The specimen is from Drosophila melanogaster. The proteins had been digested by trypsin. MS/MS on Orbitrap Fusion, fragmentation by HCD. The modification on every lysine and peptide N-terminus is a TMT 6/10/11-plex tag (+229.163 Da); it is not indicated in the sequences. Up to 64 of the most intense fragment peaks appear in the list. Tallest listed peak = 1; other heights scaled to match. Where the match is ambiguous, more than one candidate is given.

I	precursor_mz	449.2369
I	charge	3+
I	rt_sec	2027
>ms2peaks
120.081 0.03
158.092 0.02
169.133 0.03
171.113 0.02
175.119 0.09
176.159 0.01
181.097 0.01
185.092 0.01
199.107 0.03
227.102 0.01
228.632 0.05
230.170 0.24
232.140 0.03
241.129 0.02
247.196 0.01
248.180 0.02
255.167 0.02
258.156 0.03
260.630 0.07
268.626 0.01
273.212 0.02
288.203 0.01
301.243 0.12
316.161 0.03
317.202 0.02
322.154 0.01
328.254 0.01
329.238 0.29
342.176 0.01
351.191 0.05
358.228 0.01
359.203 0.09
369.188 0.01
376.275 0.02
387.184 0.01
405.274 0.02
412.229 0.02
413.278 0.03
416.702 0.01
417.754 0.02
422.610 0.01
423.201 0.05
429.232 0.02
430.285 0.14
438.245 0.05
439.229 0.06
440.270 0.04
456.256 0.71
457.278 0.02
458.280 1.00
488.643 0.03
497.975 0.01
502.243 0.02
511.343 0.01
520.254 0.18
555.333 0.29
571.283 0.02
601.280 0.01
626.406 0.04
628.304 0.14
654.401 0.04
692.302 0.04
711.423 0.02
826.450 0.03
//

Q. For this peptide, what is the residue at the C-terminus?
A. Arginine (R).

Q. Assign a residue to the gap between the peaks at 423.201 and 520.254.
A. The observed gap, 97.053, agrees with the residue mass of proline (P), 97.053.

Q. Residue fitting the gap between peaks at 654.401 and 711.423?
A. Here the gap is 57.022, a match for glycine (G) with its residue mass of 57.021.

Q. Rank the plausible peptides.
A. VEPVGDPTM(ox)R
Confidence: 99%
Could also be: -

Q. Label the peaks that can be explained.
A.
175.119 y1
322.154 y2
423.201 y3
520.254 y4
260.630 y4²⁺
692.302 y6
329.238 b1
458.280 b2
555.333 b3
654.401 b4
711.423 b5
826.450 b6
158.092 y1-NH3
258.156 y2-CH4SO
359.203 y3-CH4SO
456.256 y4-CH4SO
502.243 y4-H2O
228.632 y4-CH4SO²⁺
571.283 y5-CH4SO
628.304 y6-CH4SO
387.184 y7-H2O²⁺
440.270 b2-H2O
301.243 a1
430.285 a2
626.406 a4
171.113 internal PT-CO
181.097 internal PT-H2O
199.107 internal PT
227.102 internal EP
230.170 cleaved tag

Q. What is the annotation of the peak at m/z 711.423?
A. Ion: b5. m/z: 711.423. Corresponds to the first 5 residues (VEPVG), charge 1+.

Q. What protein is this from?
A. Titin (sls, Q9I7U4), residues 3700 to 3709 (shared; other genes: 1).

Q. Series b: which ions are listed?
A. b1, b2, b3, b4, b5 and b6.